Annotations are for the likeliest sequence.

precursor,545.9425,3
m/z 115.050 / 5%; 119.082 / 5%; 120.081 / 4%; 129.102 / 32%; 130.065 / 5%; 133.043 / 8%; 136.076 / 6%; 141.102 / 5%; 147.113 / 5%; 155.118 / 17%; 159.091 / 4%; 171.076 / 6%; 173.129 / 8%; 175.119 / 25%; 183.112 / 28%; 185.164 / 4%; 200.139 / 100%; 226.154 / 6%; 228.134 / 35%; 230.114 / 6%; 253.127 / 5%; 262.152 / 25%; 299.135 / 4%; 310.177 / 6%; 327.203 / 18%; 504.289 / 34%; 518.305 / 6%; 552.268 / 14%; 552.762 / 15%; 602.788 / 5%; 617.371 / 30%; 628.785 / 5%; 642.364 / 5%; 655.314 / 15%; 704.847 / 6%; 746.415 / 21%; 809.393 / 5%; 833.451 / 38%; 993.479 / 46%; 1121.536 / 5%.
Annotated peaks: 133.043 -> C(cam) immonium | 175.119 -> y1 | 200.139 -> a2 | 228.134 -> b2 | 230.114 -> int(TQ) | 262.152 -> y2 | 310.177 -> b3-NH3 | 327.203 -> b3 | 504.289 -> y3 | 552.268 -> y8-H2O^2 | 552.762 -> y8-NH3^2 | 602.788 -> y9-H2O^2 | 617.371 -> y4 | 655.314 -> y10^2 | 704.847 -> y11^2 | 746.415 -> y5 | 833.451 -> y6 | 993.479 -> y7 | 1121.536 -> y8
Candidates:
* NLVSTQC(+57.02)SELK(+114.04)SR: 99%
Modifications: carbamidomethylation on C7 and a diglycine remnant of ubiquitin on K11 | Molecular formula: C65H114N22O25S | Mass error: +0.6 ppm | Matched intensity: 73% | Bonds covered: 10 of 12 | Taxon: Mus musculus

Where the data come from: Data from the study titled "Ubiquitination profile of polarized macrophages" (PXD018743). The sample derives from Mus musculus. The sample: material: macrophages; treatment: interleukin-4; extract: K-ε-GG ubiquitin remnant peptide enrichment. Proteins were digested with trypsin. Spectra from Q Exactive, fragmentation method HCD.